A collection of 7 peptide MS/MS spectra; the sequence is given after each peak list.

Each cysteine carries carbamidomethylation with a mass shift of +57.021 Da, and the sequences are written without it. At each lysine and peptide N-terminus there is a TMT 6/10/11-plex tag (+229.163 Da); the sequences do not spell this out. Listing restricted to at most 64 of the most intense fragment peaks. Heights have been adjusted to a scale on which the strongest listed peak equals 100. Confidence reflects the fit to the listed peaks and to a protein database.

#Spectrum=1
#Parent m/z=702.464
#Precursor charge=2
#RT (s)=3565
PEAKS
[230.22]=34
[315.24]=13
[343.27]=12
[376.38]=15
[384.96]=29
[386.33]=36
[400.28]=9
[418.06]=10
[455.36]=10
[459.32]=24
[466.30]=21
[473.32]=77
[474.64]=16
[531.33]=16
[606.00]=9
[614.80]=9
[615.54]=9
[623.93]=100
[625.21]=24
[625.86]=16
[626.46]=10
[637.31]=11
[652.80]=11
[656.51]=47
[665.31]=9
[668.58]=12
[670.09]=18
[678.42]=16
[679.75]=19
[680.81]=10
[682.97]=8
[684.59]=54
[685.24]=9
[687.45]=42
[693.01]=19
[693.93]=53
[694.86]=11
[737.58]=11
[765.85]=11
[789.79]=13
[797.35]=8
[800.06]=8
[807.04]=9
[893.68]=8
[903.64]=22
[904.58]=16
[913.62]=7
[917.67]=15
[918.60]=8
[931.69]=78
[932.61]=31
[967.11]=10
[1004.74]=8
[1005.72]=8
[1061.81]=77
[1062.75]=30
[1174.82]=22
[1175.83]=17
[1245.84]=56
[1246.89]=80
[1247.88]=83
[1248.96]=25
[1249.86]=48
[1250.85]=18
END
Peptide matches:
  LGSSKPK - almost certain, 98%
Fragment annotation:
931.69: b5
473.32: y2
1061.81: y6
693.93: parent-H2O 2+
932.61: b5 iso1
1062.75: y6 iso1
459.32: a3 or y4 2+
531.33: y6 2+
917.67: y4
376.38: y1
315.24: a1
343.27: b1
455.36: y2-H2O
400.28: b2
918.60: y4 iso1
1004.74: y5
913.62: b5-H2O

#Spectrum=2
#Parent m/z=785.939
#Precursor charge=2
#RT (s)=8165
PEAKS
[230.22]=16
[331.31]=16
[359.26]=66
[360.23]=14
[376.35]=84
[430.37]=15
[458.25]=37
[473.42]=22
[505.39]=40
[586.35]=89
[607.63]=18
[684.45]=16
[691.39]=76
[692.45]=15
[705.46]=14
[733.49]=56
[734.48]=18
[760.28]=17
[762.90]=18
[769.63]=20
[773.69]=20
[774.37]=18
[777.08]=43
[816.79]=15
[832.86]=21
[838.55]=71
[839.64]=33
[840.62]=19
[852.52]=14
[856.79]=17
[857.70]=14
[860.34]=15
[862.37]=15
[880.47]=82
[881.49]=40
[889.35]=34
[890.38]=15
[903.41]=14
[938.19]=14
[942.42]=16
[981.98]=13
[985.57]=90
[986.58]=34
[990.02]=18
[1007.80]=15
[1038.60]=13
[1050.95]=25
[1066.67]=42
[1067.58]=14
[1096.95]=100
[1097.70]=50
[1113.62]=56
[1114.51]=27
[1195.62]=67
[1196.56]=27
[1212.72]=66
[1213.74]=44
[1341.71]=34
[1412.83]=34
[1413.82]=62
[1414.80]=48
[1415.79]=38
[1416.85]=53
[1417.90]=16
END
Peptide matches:
  EVQFFWEK - almost certain, 99%
Fragment annotation:
985.57: y5
586.35: b3
376.35: y1
880.47: b5
691.39: y3
838.55: y4
1195.62: b7
1212.72: y7
359.26: b1
733.49: b4
1113.62: y6
1213.74: y7 iso1
777.08: parent-H2O 2+
1066.67: b6
881.49: b5 iso1
505.39: y2
458.25: b2
986.58: y5 iso1
839.64: y4 iso1
1114.51: y6 iso1
1196.56: b7 iso1
734.48: b4 iso1
331.31: a1
430.37: a2
692.45: y3 iso1
360.23: b1 iso1
705.46: a4
852.52: a5
1067.58: b6 iso1
1038.60: a6

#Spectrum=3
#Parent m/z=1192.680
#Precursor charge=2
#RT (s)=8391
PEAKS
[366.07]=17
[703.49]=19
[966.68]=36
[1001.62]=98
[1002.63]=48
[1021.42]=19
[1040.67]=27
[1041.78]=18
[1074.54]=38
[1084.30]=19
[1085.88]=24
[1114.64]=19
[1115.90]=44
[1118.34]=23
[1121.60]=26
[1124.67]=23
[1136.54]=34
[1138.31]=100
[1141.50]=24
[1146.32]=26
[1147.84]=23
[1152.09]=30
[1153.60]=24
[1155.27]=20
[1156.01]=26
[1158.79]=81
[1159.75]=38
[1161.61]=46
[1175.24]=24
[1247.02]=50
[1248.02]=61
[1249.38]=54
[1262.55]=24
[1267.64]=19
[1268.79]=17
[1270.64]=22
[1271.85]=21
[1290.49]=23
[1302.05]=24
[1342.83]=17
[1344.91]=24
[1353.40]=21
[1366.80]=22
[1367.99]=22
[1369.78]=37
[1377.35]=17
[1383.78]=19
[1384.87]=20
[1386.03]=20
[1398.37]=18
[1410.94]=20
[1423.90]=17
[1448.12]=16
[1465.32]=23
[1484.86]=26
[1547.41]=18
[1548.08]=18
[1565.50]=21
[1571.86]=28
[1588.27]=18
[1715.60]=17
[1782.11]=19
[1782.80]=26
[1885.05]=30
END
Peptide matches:
  SAIAIQGGLTELPWDGGLK - highly likely, 90%
Fragment annotation:
1001.62: y7
1002.63: y7 iso1
1571.86: y13
1040.67: b9
1344.91: y10
1141.50: b10
1124.67: b10-NH3
1367.99: b12-NH3 iso1
1270.64: b11
1366.80: b12-NH3
1384.87: b12 iso1
1782.11: b15
1114.64: y8
1383.78: b12
1041.78: b9 iso1

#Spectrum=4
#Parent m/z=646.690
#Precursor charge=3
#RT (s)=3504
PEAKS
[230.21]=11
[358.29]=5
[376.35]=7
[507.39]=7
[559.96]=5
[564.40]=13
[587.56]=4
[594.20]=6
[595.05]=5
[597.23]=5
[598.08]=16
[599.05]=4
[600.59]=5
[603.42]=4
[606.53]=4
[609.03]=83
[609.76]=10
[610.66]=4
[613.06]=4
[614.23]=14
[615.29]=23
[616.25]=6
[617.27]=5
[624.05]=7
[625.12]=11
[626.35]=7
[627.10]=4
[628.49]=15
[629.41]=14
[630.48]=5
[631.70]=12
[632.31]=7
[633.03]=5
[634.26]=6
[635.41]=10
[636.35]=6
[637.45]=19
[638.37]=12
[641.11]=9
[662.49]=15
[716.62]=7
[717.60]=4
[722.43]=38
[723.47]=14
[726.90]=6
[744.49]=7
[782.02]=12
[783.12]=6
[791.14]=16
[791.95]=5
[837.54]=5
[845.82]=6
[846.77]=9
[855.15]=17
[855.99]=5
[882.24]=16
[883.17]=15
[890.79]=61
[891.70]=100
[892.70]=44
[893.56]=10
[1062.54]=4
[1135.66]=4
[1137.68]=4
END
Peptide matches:
  QQEEKDSQMK - almost certain, 99%
Fragment annotation:
609.03: b6 2+
722.43: y4
615.29: b3
598.08: y6 2+
791.14: y9 2+
662.49: y7 2+
723.47: y4 iso1
782.02: b9 2+ or y9-H2O 2+
635.41: y3
641.11: parent-H2O 3+
716.62: b8 2+
744.49: b4
507.39: y2
376.35: y1
616.25: b3 iso1
726.90: y8 2+
837.54: y5

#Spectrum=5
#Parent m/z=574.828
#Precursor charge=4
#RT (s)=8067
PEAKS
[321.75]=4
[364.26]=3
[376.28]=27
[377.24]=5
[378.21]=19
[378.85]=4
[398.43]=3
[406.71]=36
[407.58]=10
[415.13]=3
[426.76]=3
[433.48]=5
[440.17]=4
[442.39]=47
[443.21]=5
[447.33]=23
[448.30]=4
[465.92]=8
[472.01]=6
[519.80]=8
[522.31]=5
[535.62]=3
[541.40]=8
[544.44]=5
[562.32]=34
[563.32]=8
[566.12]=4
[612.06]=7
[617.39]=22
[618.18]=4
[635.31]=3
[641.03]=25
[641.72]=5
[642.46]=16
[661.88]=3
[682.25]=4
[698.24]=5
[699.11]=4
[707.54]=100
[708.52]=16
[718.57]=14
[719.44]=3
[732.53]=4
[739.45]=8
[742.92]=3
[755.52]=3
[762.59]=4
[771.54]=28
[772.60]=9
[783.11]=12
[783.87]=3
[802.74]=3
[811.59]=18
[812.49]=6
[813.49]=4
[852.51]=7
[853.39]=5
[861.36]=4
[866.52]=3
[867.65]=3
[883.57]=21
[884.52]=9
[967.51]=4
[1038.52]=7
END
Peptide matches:
  VQANLGAPDINIEGLDAK - almost certain, 99%
Fragment annotation:
707.54: y11 2+
442.39: b7 2+
406.71: b6 2+
562.32: y3
771.54: y13 2+
376.28: y1
447.33: y2
883.57: b7
378.21: b5 2+
811.59: b14 2+
642.46: b4
718.57: b12 2+
783.11: b13 2+
884.52: b7 iso1
563.32: y3 iso1
377.24: y1 iso1
732.53: y5
448.30: y2 iso1
742.92: y12 2+
866.52: b7-NH3
661.88: b11 2+
755.52: b5

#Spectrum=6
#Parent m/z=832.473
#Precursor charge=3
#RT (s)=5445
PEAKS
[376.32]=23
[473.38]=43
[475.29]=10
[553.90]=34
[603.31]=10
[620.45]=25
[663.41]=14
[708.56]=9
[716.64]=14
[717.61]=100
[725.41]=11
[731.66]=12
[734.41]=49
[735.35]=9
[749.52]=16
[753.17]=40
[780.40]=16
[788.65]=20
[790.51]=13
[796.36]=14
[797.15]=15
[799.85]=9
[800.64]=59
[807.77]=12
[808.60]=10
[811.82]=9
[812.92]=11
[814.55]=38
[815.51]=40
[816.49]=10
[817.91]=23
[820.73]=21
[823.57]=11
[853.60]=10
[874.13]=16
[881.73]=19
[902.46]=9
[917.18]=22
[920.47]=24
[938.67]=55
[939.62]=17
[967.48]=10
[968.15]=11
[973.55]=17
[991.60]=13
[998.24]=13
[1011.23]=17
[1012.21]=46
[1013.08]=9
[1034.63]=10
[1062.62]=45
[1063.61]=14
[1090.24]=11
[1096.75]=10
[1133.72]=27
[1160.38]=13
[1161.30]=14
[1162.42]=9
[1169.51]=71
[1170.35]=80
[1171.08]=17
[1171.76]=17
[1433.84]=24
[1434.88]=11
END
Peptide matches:
  SSASTAVSAAPTEKEFPK - almost certain, 99%
Fragment annotation:
717.61: y8 2+
938.67: b15 2+
734.41: b6
1012.21: b16 2+
1062.62: b10
473.38: y2
753.17: y9 2+
815.51: b7-H2O
553.90: y5 2+
620.45: y3
1433.84: y8
920.47: b8
376.32: y1
917.18: y13 2+
788.65: y10 2+
881.73: y12 2+
1011.23: y15 2+
973.55: b9-H2O
749.52: y4
874.13: b14 2+
1063.61: b10 iso1
663.41: b5
991.60: b9
1434.88: y8 iso1
1090.24: y17 2+
475.29: b3
967.48: y14 2+
816.49: b7-H2O iso1
735.35: b6 iso1
902.46: b8-H2O

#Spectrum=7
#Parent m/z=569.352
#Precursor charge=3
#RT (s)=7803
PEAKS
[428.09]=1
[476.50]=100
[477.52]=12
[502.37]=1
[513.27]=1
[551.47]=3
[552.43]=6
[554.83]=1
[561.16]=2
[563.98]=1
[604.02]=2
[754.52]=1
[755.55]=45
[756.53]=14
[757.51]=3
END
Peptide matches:
  LLLADPPLMHK - highly likely, 90%
Fragment annotation:
476.50: y6 2+
755.55: b5
756.53: b5 iso1
552.43: b3-NH3
551.47: b3-H2O

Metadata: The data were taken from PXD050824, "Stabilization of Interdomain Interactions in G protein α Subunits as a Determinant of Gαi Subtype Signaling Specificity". The sample was prepared from Homo sapiens. The protease used was trypsin. Setup: Orbitrap Fusion, CID. Fragment tolerance: 0.5 m/z.